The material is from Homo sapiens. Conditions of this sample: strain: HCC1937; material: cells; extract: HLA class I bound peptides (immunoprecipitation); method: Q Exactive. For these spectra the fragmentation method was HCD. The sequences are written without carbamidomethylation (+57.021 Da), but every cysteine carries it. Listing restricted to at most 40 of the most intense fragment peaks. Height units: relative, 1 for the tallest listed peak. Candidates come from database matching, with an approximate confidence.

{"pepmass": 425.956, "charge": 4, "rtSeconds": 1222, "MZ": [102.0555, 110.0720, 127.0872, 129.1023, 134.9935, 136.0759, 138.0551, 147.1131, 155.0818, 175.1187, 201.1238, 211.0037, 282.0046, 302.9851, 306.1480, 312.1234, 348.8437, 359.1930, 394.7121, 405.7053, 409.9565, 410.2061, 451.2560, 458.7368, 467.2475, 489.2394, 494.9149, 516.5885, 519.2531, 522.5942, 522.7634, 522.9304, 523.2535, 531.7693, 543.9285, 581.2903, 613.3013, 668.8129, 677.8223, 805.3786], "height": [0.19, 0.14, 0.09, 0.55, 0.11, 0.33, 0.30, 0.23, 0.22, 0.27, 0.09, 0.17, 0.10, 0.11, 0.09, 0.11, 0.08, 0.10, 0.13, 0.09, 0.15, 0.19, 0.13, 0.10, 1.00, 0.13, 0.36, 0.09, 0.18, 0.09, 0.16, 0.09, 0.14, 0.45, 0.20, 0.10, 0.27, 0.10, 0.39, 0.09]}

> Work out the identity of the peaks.
  467.2475 y9(2+)
  531.7693 y10(2+)
  677.8223 y12(2+)
  494.9149 y13(3+)
  136.0759 Imm-Y
  175.1187 y1
  613.3013 y11(2+)
  155.0818 b2-CH4SO
  543.9285 y14(3+)
  102.0555 Imm-E
  410.2061 p-CH4SO(4+) 13C
  522.7634 y10-H2O(2+)
  409.9565 p-CH4SO(4+)
  523.2535 y10-NH3(2+)
  668.8129 y12-H2O(2+)
  458.7368 y9-NH3(2+)

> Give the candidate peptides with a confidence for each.
1) AM[+15.9949]KEYEGGRGESSKR (confidence 0.99)

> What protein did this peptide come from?
FACT complex subunit SSRP1 (SSRP1, Q08945), residues 610 to 624.

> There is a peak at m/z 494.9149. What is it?
The peak at m/z 494.9149 belongs to y13(3+), i.e. the last 13 residues (KEYEGGRGESSKR), charge 3+.